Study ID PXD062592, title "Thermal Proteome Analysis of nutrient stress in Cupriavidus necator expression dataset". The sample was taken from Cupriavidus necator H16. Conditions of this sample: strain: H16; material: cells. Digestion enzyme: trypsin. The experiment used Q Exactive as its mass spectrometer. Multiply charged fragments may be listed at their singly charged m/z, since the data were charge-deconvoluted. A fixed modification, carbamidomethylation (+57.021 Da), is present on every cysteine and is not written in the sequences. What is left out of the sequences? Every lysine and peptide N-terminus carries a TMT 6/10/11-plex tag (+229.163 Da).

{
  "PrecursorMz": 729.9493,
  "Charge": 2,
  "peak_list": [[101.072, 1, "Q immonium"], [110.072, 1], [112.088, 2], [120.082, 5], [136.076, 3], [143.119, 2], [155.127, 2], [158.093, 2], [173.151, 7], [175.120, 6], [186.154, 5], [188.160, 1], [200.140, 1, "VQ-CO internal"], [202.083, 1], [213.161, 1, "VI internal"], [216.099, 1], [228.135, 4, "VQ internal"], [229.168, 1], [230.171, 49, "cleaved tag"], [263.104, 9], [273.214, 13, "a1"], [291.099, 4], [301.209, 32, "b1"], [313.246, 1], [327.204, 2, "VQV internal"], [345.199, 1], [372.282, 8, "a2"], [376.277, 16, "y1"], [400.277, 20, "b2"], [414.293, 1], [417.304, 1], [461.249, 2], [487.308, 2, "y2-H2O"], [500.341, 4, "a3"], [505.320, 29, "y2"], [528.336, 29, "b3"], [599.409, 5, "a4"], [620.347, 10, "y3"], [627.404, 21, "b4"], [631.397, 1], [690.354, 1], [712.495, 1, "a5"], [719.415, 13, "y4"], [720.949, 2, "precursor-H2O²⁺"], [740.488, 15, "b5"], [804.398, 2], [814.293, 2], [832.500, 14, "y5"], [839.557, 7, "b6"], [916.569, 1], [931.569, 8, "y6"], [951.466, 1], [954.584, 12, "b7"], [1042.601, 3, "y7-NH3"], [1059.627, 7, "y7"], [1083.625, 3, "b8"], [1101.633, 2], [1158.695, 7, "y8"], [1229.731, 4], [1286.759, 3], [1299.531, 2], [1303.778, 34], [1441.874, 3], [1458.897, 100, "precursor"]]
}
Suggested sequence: AVQVIVDEK (confidence 99%)
Modifications: only the fixed ones | Calculated monoisotopic mass: 1457.8859 Da | Precursor error: -1.3 ppm | Backbone bonds with an ion: 8 of 8 | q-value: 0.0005 | Source protein: Malic enzyme (NAD-binding) (maeA, Q0K6Z3) | Position in protein: 476-484 | Species: Cupriavidus necator | Stretches of unproven order: none